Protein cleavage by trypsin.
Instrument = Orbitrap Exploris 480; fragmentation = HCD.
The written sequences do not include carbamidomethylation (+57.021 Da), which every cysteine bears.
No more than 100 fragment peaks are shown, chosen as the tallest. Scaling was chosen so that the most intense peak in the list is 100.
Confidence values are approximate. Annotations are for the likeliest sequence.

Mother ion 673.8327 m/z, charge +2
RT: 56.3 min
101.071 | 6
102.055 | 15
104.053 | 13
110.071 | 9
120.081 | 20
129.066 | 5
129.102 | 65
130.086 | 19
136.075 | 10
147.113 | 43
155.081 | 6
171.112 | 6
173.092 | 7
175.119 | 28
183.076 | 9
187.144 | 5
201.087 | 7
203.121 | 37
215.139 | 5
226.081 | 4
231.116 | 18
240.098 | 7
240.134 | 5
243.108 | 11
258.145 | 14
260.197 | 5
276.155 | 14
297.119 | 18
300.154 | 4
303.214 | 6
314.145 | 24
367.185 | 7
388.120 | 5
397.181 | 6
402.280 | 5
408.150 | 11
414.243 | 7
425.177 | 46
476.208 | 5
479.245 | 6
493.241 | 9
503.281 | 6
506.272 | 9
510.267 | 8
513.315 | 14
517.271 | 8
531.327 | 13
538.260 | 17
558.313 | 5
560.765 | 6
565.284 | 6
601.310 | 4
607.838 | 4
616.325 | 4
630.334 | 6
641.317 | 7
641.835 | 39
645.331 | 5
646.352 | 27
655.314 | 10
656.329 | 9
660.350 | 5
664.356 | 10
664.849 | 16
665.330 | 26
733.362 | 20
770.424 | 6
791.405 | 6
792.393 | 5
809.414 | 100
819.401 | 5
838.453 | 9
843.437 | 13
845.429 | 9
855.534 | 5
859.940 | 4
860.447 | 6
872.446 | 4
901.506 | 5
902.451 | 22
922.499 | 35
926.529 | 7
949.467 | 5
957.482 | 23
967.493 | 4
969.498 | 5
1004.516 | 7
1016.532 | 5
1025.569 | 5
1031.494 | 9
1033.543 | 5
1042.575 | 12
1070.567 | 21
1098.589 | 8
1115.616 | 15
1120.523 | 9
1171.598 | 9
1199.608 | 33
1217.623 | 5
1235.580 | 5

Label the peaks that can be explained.
101.07 → imm(Q)
102.06 → imm(E)
136.08 → imm(Y)
155.08 → a2
175.12 → y1
183.08 → b2
297.12 → b3
303.21 → y2
314.15 → internal-ANQ
397.18 → a4
402.28 → y3
408.15 → b4-NH3
425.18 → b4
510.27 → a5
513.32 → y4-H2O
517.27 → y8-NH3^2
531.33 → y4
538.26 → b5
646.35 → y5
665.33 → prec-NH3^2
791.41 → y6-H2O
792.39 → y6-NH3
809.41 → y6
922.50 → y7
1217.62 → y10-H2O

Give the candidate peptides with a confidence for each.
[-17.0265]-QANQIYDEVKR
Match confidence: 90%
Other possibilities: none close
Another precursor seems to contribute: MVVDRLENLEK (2+), giving y1 147.11, b2 231.12, y2 276.16, y4 503.28, b5 601.31, b7 843.44, y7 901.51, b8 957.48, y8 1016.53, b9 1070.57, b10 1199.61